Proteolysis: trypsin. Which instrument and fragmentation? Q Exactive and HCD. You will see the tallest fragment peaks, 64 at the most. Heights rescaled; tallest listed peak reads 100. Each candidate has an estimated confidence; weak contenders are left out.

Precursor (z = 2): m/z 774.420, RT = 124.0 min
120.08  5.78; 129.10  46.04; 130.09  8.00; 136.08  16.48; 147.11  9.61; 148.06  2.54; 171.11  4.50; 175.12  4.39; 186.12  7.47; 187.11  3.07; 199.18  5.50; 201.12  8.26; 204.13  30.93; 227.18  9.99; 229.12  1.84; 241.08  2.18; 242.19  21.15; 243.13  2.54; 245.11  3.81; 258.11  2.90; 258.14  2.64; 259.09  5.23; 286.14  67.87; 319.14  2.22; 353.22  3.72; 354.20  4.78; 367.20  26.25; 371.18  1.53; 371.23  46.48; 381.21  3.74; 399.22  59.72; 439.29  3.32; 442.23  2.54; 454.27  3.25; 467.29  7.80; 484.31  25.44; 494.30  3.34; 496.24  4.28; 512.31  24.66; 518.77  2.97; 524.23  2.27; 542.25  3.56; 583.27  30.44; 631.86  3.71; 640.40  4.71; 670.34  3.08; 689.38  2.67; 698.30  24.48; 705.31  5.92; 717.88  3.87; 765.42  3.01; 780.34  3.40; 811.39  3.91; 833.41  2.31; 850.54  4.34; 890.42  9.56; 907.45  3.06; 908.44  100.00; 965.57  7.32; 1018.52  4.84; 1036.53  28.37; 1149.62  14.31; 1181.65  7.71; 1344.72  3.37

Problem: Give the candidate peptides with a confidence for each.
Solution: LGDILKPLN[Deamidated]SEYGK, 0.99

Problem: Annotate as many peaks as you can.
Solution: y1 +K at 147.11; y2 +G at 204.13; y3 +Y at 367.20; y4 +E at 496.24; y5 +S at 583.27; y6 +N[Deamidated] at 698.30; y7 +L at 811.39; y8 +P at 908.44; y9 +K at 1036.53; y9^2 at 518.77; y10 +L at 1149.62; y11^2 +I at 631.86; y13^2 +GD at 717.88; b2 +LG at 171.11; b3 +D at 286.14; b4 +I at 399.22; b5 +L at 512.31; b6 +K at 640.40; b8 +PL at 850.54; b9 +N[Deamidated] at 965.57; b11 +SE at 1181.65; b12 +Y at 1344.72; y1-H2O at 129.10; y1-NH3 at 130.09; y2-H2O at 186.12; y2-NH3 at 187.11; y8-H2O at 890.42; y9-H2O at 1018.52; b4-H2O at 381.21; b5-H2O at 494.30; a3 at 258.14; a4 at 371.23; a5 at 484.31; precursor-H2O^2 at 765.42; IL-CO internal at 199.18; DI-CO internal at 201.12; IL internal at 227.18; DI internal at 229.12; LK internal at 242.19; KPLN[Deamidated] internal at 454.27; PLN[Deamidated]SE internal at 542.25; PLN[Deamidated]SEY internal at 705.31; immonium Y at 136.08